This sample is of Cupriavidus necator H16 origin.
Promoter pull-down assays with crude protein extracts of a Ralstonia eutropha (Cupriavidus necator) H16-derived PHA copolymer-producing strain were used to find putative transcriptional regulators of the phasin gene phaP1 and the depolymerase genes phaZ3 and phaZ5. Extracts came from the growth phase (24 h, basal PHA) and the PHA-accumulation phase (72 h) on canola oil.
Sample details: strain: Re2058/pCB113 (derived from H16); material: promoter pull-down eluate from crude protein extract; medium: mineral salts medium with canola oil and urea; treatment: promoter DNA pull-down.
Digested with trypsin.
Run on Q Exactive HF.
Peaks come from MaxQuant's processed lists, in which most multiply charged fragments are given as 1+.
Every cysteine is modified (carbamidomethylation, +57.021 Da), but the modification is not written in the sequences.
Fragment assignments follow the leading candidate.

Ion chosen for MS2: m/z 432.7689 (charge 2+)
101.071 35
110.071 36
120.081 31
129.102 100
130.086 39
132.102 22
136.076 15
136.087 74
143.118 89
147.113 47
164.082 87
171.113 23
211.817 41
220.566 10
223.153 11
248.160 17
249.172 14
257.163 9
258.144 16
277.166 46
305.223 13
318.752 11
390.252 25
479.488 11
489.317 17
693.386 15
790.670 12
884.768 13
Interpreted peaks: 147.11 y1 +K, 248.16 y2 +T, 164.08 b1 +[Delta:H(2)C(2)]-H, 277.17 b2 +L, 390.25 b3 +I, 489.32 b4 +V, 129.10 y1-H2O, 130.09 y1-NH3, 136.09 a1, 249.17 a2, 101.07 immonium Q, 110.07 immonium H
Likeliest peptide: [Delta:H(2)C(2)]-HLIVQTK, probability 85%
Mods: an acetaldehyde adduct on the N-terminus; Bond coverage: 6 of 6; From protein: Small ribosomal subunit protein bS6 (rpsF, Q0K9E5); Taxon: Cupriavidus necator; Measured neutral mass: 863.523 Da; Order taken from the database: none